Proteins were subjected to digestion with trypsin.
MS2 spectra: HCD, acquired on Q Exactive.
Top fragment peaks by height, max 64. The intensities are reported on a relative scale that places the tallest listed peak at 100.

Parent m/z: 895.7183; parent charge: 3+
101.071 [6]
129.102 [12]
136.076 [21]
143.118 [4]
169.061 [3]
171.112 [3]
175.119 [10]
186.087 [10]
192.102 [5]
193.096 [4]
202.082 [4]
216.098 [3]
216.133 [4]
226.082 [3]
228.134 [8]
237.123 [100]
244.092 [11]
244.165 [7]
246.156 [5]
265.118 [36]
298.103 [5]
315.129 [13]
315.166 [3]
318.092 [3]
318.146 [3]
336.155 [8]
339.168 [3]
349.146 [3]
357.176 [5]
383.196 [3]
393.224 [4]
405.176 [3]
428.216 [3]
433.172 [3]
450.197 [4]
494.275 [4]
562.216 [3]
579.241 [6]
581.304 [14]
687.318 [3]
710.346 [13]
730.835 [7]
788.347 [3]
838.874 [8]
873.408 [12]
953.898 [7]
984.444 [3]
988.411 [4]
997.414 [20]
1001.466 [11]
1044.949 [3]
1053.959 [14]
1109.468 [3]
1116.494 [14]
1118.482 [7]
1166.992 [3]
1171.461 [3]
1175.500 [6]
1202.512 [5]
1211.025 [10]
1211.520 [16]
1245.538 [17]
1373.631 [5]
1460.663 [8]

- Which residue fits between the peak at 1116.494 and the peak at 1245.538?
  The spacing comes out at 129.044. That corresponds to glutamate (E), residue mass 129.043.

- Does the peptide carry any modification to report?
  The answer is no.

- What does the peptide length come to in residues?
  It has 23 residues.

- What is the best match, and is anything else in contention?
    TYANELSDDTDSKEDQYESTFAR	99%

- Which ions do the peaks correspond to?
  Q immonium at 101.071 | Y immonium at 136.076 | y1 at 175.119 | internal-AN at 186.087 | internal-NE-CO at 216.098 | internal-SK at 216.133 | internal-NE-H2O at 226.082 | a2 at 237.123 | internal-NE at 244.092 | y2 at 246.156 | b2 at 265.118 | internal-ANE at 315.129 | internal-SDD at 318.092 | b3-H2O at 318.146 | b3 at 336.155 | internal-NEL-H2O at 339.168 | internal-NEL at 357.176 | y3 at 393.224 | internal-ANEL at 428.216 | b4-NH3 at 433.172 | b4 at 450.197 | y4 at 494.275 | b5-NH3 at 562.216 | b5 at 579.241 | y5 at 581.304 | y11(2+) at 687.318 | y6 at 710.346 | y12(2+) at 730.835 | y13(2+) at 788.347 | y14(2+) at 838.874 | y7 at 873.408 | y16(2+) at 953.898 | y8-NH3 at 984.444 | b17(2+) at 988.411 | y17(2+) at 997.414 | y8 at 1001.466 | y18-H2O(2+) at 1044.949 | y18(2+) at 1053.959 | y19-H2O(2+) at 1109.468 | y9 at 1116.494 | y19(2+) at 1118.482 | y20-NH3(2+) at 1166.992 | y20(2+) at 1175.500 | y21-NH3(2+) at 1202.512 | y21(2+) at 1211.025 | y21(2+) 13C at 1211.520 | y10 at 1245.538 | y11 at 1373.631 | y12 at 1460.663

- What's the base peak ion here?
  Ion: a2. m/z: 237.123. Corresponds to the first 2 residues (TY), charge 1+, minus CO.

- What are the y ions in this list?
  y1, y2, y3, y4, y5, y6, y7, y8, y9, y10, y11, y12, y13, y14, y16, y17, y18, y19, y20 and y21.

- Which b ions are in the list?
  b2, b3, b4, b5 and b17.

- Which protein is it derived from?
  Otefin (Ote, P20240), residues 315 to 337.